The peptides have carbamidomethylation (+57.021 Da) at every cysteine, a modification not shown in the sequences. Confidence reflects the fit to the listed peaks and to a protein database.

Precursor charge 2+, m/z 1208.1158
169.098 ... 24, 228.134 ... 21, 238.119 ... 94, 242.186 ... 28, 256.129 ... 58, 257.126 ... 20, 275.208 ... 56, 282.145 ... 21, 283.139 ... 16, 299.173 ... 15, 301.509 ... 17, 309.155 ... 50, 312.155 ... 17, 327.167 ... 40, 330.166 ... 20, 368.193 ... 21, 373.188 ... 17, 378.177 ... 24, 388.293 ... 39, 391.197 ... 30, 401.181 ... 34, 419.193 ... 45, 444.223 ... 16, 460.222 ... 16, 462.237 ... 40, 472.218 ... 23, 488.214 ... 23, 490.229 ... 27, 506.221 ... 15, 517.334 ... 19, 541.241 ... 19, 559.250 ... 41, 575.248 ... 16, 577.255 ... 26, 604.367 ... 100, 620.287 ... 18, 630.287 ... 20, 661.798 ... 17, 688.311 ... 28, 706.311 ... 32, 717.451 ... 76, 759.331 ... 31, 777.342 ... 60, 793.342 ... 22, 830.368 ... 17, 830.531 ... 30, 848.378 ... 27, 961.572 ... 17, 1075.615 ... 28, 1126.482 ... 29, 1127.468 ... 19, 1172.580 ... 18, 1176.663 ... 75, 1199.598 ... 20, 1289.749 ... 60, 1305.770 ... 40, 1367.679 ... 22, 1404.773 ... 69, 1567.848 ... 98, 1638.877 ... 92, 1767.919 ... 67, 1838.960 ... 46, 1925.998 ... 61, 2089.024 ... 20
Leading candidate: APGTYSAEAYDITNMIISEIKK - 99%
Mods: none
Error: +5.4 ppm
Share of listed intensity explained: 78%
Explained peaks:
604.37 y5
1567.85 y13
238.12 internal PGT-18
1638.88 y14
717.45 y6
1176.66 y10
1404.77 y12
1767.92 y15
1926.00 y17
777.34 b8
1289.75 y11
256.13 internal PGT
275.21 y2
309.16 b4-18
1838.96 y16
419.19 internal PGTY
559.25 b6-18
327.17 b4
462.24 a5
388.29 y3
759.33 b8-18
830.53 y7
1126.48 b11
242.19 internal IK
1075.62 y9
490.23 b5
848.38 b9
577.26 b6
169.10 b2
472.22 b5-18
1199.60 precursor-17(2+)
630.29 b7-18
2089.02 y18
330.17 internal DIT
517.33 y4
1172.58 y21(2+)
312.16 internal DIT-18
961.57 y8
830.37 b9-18
460.22 internal ITNM
299.17 a4
506.22 internal PGTYS

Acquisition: The specimen is from Streptomyces peucetius subsp. caesius. Peptides were produced with trypsin as the protease. Acquisition details: instrument Q Exactive HF, fragmentation HCD.